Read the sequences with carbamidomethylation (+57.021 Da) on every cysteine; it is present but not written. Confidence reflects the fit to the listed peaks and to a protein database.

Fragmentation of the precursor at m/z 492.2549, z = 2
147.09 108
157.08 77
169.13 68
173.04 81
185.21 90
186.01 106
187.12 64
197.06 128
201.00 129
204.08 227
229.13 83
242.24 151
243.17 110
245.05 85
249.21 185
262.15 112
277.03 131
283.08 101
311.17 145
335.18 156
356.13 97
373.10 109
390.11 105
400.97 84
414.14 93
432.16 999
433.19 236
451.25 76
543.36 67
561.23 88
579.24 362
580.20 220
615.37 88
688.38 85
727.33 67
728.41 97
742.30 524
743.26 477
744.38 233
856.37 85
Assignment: GAIYFPMGK - confident, 99%
Error: +0.6 ppm
Backbone bonds with an ion: 6 of 8
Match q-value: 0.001
Source protein: Amidinotransferase (HMPREF0389_01353, D6GTB5)
Location: 92-100
Neutral mass: 982.495 Da
Labelled peaks: 147.09 -> y1 | 186.01 -> y2-H2O | 204.08 -> y2 | 242.24 -> b3 | 335.18 -> y3 | 432.16 -> y4 | 433.19 -> y4 iso1 | 579.24 -> y5 | 742.30 -> y6

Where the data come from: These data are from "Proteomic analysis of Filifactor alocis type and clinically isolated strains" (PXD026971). The sample was sourced from Filifactor alocis. The digesting enzyme was trypsin. Spectra from Orbitrap Fusion, fragmentation method HCD. Fragments were measured at unit resolution, so match them within 0.5 m/z.